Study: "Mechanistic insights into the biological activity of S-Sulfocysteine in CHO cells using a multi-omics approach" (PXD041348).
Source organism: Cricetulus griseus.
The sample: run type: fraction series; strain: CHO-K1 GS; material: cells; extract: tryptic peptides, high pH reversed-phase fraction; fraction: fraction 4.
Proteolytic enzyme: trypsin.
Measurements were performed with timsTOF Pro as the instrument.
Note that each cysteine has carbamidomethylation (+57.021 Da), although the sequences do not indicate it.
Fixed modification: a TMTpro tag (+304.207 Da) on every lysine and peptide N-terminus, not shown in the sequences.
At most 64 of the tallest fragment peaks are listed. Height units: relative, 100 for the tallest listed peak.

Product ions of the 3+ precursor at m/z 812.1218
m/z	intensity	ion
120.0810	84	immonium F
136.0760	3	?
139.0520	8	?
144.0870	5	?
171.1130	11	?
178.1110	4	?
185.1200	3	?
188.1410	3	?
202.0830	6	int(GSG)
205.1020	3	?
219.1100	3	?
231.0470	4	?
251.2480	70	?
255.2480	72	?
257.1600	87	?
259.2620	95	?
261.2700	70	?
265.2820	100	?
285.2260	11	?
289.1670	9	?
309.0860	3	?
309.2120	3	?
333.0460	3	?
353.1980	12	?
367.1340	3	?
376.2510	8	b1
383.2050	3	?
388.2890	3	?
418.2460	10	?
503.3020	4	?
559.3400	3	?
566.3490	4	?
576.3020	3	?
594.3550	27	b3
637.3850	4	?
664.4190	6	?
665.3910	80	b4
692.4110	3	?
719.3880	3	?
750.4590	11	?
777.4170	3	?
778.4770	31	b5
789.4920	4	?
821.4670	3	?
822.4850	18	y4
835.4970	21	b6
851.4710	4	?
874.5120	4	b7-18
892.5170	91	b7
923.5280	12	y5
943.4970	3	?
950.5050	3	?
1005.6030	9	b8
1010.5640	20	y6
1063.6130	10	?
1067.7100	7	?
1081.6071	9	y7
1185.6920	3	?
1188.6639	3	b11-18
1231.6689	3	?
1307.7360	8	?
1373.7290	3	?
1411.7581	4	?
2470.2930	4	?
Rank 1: AAFALGGLGSGFASTKEEL 0.99
Modifications: only the fixed ones | Elemental formula: C98[13C]14H178N22[15N]4O33 | Calculated mass: 2433.3401 Da | Observed mass: 2433.344 Da | Order not shown by the fragments: A2-F3, G9-F12, K16-L19